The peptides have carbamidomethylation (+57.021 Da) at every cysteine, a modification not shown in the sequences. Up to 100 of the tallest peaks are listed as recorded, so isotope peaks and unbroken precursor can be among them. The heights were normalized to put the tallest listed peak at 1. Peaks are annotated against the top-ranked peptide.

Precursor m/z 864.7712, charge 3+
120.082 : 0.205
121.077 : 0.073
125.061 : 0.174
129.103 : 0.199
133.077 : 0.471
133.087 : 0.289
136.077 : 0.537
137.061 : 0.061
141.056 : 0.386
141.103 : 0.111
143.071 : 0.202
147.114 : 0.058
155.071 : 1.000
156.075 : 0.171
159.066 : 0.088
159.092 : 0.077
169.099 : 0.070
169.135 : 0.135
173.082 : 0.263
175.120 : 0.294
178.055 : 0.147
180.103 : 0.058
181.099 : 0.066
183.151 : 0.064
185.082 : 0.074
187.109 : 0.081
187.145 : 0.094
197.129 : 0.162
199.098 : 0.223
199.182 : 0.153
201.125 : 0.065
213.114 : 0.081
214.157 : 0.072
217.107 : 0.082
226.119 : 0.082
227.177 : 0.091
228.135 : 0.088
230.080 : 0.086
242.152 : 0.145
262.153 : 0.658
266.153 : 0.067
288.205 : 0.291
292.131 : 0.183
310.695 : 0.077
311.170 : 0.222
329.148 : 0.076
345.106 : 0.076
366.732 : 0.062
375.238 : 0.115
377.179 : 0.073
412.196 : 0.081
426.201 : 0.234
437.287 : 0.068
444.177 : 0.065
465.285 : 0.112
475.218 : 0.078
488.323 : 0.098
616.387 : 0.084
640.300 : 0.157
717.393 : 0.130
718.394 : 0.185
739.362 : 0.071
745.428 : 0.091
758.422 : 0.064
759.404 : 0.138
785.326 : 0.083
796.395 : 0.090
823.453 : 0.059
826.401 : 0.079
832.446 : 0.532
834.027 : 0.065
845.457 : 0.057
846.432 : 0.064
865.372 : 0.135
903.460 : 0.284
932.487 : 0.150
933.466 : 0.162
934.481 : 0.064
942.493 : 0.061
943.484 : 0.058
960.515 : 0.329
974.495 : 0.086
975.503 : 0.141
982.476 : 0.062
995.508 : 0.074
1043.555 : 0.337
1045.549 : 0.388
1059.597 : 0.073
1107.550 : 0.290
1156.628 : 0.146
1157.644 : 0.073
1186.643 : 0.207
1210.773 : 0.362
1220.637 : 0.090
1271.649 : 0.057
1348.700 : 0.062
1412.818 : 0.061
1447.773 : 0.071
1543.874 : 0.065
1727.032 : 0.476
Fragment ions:
- 175.120: y1 +R
- 262.153: y2 +S
- 375.238: y3 +L
- 488.323: y4 +L
- 616.387: y5 +Q
- 745.428: y6 +E
- 960.515: y8 +QS
- 1107.550: y9 +M(ox)
- 1220.637: y10 +L
- 1348.700: y11 +Q
- 187.109: b2 +VS
- 826.401: b8
- 943.484: y8-NH3
- 1043.555: y9-CH4SO
- 1447.773: y12-CH4SO
- 169.099: b2-H2O
- 266.153: b3-H2O
- 329.148: int. VND
- 426.201: int. PVND
- 444.177: int. NDVD
- 640.300: int. PVNDVD
- 136.077: imm(Y)
Top hit: VSPVNDVDVGVYQLM(ox)QSEQLLSR - very strong, 99%
Calculated mass: 2591.2901 Da
Explained intensity: 25%
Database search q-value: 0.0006
Neutral mass: 2591.292 Da
Residues the ladder does not order: V1-S2, P3-D8, V9-Y12, Q16-S17

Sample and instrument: Sample origin: Homo sapiens. Recorded for this sample: strain: Jurkat clone E6-1; material: cells; medium: RPMI-1640 with 10% FBS. Digest: trypsin. MS used: Q Exactive. Fragment peaks have been charge-reduced to 1+ wherever their charge could be determined.